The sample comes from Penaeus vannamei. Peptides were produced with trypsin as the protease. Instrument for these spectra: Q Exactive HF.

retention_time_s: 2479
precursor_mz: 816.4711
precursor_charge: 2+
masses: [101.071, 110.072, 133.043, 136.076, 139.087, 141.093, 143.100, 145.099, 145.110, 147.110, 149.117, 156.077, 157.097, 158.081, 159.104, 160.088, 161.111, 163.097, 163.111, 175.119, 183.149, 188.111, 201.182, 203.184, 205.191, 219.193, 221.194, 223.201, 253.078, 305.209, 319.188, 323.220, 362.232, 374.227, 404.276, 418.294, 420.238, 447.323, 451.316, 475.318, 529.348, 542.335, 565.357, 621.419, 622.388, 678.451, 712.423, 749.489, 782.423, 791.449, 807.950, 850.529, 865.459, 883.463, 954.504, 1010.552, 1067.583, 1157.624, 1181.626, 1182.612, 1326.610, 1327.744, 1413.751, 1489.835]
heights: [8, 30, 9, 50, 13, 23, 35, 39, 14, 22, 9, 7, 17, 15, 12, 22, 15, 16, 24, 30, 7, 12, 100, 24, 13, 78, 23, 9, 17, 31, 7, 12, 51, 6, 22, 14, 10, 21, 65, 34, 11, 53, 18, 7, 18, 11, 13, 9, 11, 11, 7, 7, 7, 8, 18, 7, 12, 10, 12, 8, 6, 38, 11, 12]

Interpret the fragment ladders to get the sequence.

Taking the precursor at m/z 816.4711 with its charge of 2+, we get a neutral mass of 1630.928 Da.

y series | from C-terminus | start H2O + H+ (19.018):
y1 451.316: +432.298 = K(+304.21)
y2 565.357: +114.041 = N
y3 678.451: +113.094 = L/I
y4 749.489: +71.038 = A
y5 850.529: +101.040 = T
y6 1010.552: +160.023 = C(+57.02)
y7 1157.624: +147.072 = F
From the end of the y ladder to the whole peptide (MH+): 474.31 = a gap consistent with A + V, or G + L/I, after taking off the terminal +304.21

The b series is read from the N-terminus and starts from a proton (1.007):
b1 362.232: +361.225 = G with the terminal +304.21
b2 475.318: +113.086 = L/I
b3 622.388: +147.070 = F
b4 782.423: +160.035 = C(+57.02)
b5 883.463: +101.040 = T
b6 954.504: +71.041 = A
b7 1067.583: +113.079 = L/I
b8 1181.626: +114.043 = N
Remaining mass between the last b ion and MH+ - H2O: 432.30 = K(+304.21)

The matched sequence, [iTRAQ8plex]-GIFC[Carbamidomethyl]TALNK[iTRAQ8plex], has a theoretical mass of 1630.933 Da. The ladders do not distinguish L from I.

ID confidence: 0.99
Interpreted peaks: y1 at 451.316; y2 at 565.357; y3 at 678.451; y4 at 749.489; y5 at 850.529; y6 at 1010.552; y7 at 1157.624; b1 at 362.232; b2 at 475.318; b3 at 622.388; b4 at 782.423; b5 at 883.463; b6 at 954.504; b7 at 1067.583; b8 at 1181.626; b5-H2O at 865.459; a2 at 447.323; p-NH3^2+ at 807.950; C(cam) immonium at 133.043